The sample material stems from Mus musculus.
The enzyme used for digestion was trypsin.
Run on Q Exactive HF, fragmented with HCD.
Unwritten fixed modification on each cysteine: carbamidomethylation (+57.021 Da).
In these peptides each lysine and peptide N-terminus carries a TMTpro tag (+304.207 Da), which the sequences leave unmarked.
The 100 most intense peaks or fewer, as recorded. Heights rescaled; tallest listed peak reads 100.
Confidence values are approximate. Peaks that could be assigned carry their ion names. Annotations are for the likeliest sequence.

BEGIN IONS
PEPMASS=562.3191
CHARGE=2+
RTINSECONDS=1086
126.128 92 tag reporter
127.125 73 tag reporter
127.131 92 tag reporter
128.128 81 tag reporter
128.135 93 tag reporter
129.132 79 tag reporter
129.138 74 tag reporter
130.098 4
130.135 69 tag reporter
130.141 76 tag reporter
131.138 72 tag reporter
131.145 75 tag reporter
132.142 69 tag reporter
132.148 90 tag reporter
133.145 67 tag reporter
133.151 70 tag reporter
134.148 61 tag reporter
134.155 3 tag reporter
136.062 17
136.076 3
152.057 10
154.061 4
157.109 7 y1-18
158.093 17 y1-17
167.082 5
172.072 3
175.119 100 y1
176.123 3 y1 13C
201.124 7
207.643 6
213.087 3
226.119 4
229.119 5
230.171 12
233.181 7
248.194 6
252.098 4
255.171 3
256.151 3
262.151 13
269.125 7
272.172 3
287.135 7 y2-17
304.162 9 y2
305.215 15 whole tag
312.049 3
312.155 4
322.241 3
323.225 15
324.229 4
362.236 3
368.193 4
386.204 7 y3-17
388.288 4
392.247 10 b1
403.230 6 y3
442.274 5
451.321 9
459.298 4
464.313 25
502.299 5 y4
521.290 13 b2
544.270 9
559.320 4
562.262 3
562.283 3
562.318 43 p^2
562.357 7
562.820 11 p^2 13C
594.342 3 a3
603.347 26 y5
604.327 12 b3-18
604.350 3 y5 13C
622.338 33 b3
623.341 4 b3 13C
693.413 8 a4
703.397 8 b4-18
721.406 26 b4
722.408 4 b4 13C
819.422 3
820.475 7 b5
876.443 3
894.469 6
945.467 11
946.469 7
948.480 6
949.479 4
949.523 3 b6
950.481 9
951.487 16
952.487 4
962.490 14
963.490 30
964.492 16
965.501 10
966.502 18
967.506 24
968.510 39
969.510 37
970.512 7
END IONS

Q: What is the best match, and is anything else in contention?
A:
1. SETVVER	0.99

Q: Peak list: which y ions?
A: y1, y2, y3, y4 and y5.

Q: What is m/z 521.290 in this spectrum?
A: m/z 521.290 = b2; the first 2 residues (SE), charge 1+.

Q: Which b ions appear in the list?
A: b1, b2, b3, b4, b5 and b6.